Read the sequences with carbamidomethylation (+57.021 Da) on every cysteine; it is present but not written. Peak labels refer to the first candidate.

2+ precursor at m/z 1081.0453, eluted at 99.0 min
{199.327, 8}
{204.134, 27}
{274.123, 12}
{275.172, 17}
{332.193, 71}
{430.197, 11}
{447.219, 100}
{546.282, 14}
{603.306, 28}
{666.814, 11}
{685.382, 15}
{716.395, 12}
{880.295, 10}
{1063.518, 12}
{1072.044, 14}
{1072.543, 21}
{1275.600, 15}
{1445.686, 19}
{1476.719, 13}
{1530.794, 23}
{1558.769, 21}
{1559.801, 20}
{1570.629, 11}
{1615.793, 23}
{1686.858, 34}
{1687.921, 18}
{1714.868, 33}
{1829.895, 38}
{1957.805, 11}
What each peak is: 204.13 y2 +GK, 275.17 y3 +A, 332.19 y4 +G, 447.22 y5 +N(deam), 546.28 y6 +V, 603.31 y7 +G, 716.40 y8 +L, 1476.72 y15, 274.12 b2 +LC, 685.38 b6, 1275.60 b11, 666.81 b12 2+ +G, 1445.69 b13 +L, 1558.77 b14 +L, 1615.79 b15 +G, 1714.87 b16 +V, 1829.90 b17 +N(deam), 430.20 y5-NH3, 1530.79 a14, 1072.04 precursor-H2O 2+, 1072.54 precursor-NH3 2+
Best hit: LCVGVRPGECFGLLGVN(deam)GAGK
Confidence in the match: 99%
Mods: deamidation on N17
Theoretical neutral mass: 2160.0820 Da
Mass error: -2.7 ppm
Intensity explained: 81%
Bond coverage: 11 of 20
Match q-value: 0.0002
Protein: Retinal-specific phospholipid-transporting ATPase ABCA4 (ABCA4, P78363)
Organism: Homo sapiens
Neutral mass: 2160.076 Da

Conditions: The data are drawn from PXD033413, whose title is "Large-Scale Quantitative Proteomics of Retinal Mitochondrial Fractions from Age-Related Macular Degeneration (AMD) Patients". The analysed material came from Homo sapiens. Recorded for this sample: material: retinal pigment epithelium, organelle-enriched fraction; clinical group: early AMD (Minnesota Grading System stage 2). The digest was prepared with trypsin. MS instrument: Orbitrap Fusion Lumos.